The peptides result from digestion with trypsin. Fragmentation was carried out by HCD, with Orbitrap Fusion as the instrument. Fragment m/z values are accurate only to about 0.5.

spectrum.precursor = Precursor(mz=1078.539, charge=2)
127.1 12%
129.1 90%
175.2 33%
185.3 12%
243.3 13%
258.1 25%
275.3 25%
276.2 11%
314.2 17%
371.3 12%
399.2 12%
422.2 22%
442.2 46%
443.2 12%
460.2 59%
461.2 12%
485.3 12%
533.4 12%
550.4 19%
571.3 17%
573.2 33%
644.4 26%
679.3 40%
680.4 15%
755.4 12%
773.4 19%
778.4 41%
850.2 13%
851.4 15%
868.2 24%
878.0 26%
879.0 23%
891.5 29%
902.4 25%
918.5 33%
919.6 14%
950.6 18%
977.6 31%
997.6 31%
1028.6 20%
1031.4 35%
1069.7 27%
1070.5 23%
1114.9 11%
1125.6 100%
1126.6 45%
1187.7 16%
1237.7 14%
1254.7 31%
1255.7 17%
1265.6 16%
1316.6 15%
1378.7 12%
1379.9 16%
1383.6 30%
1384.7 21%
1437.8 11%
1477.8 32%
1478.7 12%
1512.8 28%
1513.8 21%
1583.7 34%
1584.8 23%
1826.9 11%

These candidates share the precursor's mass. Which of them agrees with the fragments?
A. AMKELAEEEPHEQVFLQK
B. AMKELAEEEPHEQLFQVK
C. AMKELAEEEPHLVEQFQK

The answer is C.

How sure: almost certain, 99%
Matched peaks:
- 129.1: y1-H2O+
- 175.2: a2+
- 258.1: y2-NH3+
- 275.3: y2+
- 314.2: b3-NH3+
- 422.2: y3+
- 442.2: b4-H2O+
- 460.2: b4+
- 461.2: b4+ isotope
- 550.4: y4+
- 573.2: b5+
- 644.4: b6+
- 679.3: y5+
- 680.4: y5+ isotope
- 755.4: b7-H2O+
- 773.4: b7+
- 778.4: y6+
- 868.2: b15++
- 891.5: y7+
- 902.4: b8+
- 977.6: y16++
- 1028.6: y8+
- 1031.4: b9+
- 1069.7: p-H2O++
- 1125.6: y9+
- 1126.6: y9+ isotope
- 1254.7: y10+
- 1255.7: y10+ isotope
- 1265.6: b11+
- 1378.7: b12+
- 1383.6: y11+
- 1384.7: y11+ isotope
- 1477.8: b13+
- 1478.7: b13+ isotope
- 1512.8: y12+
- 1513.8: y12+ isotope
- 1583.7: y13+
- 1584.8: y13+ isotope